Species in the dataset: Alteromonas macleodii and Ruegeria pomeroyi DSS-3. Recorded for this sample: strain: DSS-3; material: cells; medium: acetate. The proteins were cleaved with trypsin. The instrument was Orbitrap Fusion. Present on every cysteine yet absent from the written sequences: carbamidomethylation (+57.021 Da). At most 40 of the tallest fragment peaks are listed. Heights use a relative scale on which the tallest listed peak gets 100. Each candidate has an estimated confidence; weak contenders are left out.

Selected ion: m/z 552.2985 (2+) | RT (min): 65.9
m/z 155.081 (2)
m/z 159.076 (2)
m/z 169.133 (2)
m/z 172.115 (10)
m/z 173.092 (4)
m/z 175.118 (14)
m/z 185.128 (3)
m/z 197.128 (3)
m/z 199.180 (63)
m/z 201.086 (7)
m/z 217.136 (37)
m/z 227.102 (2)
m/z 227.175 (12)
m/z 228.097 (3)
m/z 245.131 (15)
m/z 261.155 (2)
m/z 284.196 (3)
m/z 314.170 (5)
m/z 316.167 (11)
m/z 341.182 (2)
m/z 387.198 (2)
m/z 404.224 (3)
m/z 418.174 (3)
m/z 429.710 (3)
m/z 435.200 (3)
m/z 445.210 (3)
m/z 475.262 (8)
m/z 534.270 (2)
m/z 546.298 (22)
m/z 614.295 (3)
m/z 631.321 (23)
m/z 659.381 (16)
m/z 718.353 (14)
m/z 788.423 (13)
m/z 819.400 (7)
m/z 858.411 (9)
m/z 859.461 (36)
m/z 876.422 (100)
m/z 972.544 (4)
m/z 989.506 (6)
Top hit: MLAEIAATQR
Est. probability: 99%
PTMs: none | Elemental formula: C46H82N14O15S | Monoisotopic mass: 1102.5805 Da | Precursor mass error: +1.8 ppm | Explained intensity: 39% | Bonds covered: 8 of 9 | Protein match: Adenine deaminase (ade, Q5LM18) | Taxon: Ruegeria pomeroyi | Precursor neutral mass: 1102.582 Da | Order taken from the database: T8-Q9
Fragment assignments:
y_1	175.118
a_2	217.136
b_2	245.131
LAE internal	314.170
b_3	316.167
y_3-NH3	387.198
y_3	404.224
b_4	445.210
y_4	475.262
y_5	546.298
y_6	659.381
y_7	788.423
y_8	859.461
y_9	972.544
Apparently also in the isolation window: LIGTSPVMER/2 at m/z 551.80, with b_2 227.175, b_3 284.196, y_3 435.200, y_4 534.270, y_5 631.321, y_6 718.353, y_7 819.400, y_8 876.422, y_9 989.506